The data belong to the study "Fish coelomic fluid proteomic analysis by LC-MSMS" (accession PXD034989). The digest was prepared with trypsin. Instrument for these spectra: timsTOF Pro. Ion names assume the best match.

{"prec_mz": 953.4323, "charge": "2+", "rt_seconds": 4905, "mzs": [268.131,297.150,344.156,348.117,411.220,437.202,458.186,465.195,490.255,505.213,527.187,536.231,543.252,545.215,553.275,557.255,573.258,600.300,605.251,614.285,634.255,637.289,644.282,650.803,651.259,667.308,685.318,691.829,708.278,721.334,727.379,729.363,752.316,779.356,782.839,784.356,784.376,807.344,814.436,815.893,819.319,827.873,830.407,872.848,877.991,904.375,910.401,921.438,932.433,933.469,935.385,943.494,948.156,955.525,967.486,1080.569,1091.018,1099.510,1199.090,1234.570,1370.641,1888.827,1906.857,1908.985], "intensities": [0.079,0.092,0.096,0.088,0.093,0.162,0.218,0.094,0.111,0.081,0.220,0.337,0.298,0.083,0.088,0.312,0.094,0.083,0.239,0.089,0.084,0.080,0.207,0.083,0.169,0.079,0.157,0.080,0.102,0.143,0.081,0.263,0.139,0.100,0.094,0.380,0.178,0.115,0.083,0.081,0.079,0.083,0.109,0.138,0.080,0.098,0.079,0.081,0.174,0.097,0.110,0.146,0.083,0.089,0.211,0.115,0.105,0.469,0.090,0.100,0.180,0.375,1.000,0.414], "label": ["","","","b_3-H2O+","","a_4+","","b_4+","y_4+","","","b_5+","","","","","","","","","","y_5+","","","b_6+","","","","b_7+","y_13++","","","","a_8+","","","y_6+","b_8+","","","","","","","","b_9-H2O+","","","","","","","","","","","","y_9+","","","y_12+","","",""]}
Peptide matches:
- YSDVADGVDSIFM[Oxidation]DSLR	almost certain
Molecular formula: C81H124N20O31S
Share of listed intensity explained: 24%
Cleavages seen: 8 of 16
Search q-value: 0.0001
Observed mass: 1904.850 Da
Order not shown by the fragments: Y1-V4, D9-I11, D14-R17